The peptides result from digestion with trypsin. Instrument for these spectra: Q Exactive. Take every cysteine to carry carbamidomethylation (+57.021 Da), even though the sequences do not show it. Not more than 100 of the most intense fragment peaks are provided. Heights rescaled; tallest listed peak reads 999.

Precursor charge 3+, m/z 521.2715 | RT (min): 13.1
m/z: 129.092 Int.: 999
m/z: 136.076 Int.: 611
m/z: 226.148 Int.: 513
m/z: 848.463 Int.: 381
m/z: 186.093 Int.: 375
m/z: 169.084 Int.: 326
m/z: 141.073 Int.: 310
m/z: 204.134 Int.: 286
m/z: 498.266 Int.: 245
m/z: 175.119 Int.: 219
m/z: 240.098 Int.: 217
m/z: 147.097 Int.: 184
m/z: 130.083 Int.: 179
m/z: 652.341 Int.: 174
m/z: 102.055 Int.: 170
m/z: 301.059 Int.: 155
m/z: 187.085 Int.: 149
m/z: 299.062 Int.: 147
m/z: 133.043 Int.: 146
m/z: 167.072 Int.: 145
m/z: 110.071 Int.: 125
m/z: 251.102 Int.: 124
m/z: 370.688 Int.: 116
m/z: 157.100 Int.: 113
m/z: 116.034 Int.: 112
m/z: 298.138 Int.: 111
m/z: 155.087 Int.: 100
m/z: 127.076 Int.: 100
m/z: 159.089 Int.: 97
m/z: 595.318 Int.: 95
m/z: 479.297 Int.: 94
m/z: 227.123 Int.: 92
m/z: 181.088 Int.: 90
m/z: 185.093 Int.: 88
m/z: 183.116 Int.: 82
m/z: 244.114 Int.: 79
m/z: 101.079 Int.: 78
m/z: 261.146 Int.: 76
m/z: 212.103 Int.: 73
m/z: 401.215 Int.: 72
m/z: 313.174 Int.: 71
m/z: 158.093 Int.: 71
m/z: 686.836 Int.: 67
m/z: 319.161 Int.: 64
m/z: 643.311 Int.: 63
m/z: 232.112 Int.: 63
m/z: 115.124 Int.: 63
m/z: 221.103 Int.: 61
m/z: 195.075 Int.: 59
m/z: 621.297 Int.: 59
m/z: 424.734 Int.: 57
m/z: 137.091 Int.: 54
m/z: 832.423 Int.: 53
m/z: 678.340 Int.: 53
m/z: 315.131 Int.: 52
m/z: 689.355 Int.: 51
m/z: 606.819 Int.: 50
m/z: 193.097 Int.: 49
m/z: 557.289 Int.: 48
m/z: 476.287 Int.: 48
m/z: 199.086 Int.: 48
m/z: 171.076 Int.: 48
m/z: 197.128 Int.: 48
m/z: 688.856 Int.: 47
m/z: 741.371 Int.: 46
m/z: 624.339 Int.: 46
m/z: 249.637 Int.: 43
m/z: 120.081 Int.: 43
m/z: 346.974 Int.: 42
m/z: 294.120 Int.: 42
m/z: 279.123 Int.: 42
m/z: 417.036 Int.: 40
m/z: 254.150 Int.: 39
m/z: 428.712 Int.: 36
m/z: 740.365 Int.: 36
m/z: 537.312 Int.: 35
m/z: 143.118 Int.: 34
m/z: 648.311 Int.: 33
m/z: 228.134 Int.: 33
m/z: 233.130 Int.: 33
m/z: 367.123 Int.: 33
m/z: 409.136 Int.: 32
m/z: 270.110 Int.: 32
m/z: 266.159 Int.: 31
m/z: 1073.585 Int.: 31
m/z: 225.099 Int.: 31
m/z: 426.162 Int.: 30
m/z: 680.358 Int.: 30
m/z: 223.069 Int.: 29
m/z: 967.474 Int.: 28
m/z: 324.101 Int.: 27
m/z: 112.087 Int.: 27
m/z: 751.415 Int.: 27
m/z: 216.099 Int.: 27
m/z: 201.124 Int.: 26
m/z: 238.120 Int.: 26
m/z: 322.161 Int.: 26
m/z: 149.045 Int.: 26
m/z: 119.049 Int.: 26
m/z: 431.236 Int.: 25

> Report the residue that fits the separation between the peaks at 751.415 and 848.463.
A gap of 97.048 fits proline (P), residue mass 97.053.

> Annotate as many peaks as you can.
Imm-E 102.055
Imm-R-NH3 112.087
a2 158.093
y1 175.119
y4++ 249.637
b3 315.131
y3 401.215
y8++ 424.734
y4 498.266
y10++ 537.312
y5 595.318
y12++ 624.339
y6 652.341
y13-NH3++ 680.358
y13++ 688.856
y13++ isotope 689.355
y7 751.415
y8 848.463
b10 967.474

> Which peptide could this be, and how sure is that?
1. ANESSPKPVGPPPER 0.99

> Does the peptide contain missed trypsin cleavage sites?
Zero.

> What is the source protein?
Allograft inflammatory factor 1-like (AIF1L, Q9BQI0), residues 130 to 144.

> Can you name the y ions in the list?
y1, y3, y4, y5, y6, y7, y8, y10, y12 and y13.

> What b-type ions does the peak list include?
b3 and b10.